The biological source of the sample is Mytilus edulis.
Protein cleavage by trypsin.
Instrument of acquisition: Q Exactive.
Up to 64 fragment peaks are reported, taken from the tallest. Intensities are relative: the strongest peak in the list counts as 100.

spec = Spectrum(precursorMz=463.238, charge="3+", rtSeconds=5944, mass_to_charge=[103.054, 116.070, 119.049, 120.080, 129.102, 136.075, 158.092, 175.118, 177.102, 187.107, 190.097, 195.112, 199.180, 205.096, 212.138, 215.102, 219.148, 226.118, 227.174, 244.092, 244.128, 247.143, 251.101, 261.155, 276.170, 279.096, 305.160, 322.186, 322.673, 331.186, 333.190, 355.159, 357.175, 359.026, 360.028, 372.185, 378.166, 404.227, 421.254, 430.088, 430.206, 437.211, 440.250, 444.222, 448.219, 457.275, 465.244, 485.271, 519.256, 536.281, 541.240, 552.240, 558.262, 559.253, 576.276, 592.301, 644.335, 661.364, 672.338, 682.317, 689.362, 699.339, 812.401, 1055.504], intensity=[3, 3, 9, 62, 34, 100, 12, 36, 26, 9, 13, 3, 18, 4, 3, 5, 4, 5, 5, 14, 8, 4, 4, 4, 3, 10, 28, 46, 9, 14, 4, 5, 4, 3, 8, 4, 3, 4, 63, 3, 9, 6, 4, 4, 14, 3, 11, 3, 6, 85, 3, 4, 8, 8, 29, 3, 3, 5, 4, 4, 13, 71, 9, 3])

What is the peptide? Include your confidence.
GFKDQIYDVFR
Conf.: very strong, 99%

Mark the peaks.
imm F: 120.080
imm Y: 136.075
y1-NH3: 158.092
y1: 175.118
a2: 177.102
internal DV-CO: 187.107
b2: 205.096
internal DV: 215.102
internal VF-CO: 219.148
internal DQ: 244.092
internal KD: 244.128
internal VF: 247.143
internal YD-CO: 251.101
internal FK: 276.170
internal YD: 279.096
y2-NH3: 305.160
y2: 322.186
b3: 333.190
internal DQI: 357.175
internal KDQ: 372.185
internal YDV: 378.166
y3-NH3: 404.227
y3: 421.254
b4-H2O: 430.206
b4: 448.219
internal KDQI: 485.271
y4-NH3: 519.256
y4: 536.281
b5-H2O: 558.262
b5-NH3: 559.253
b5: 576.276
y9^2: 592.301
a6: 661.364
b6-NH3: 672.338
y5-NH3: 682.317
b6: 689.362
y5: 699.339
y8: 1055.504

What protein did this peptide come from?
RNA helicase (MEDL_16796, A0A8S3R558), residues 292 to 302.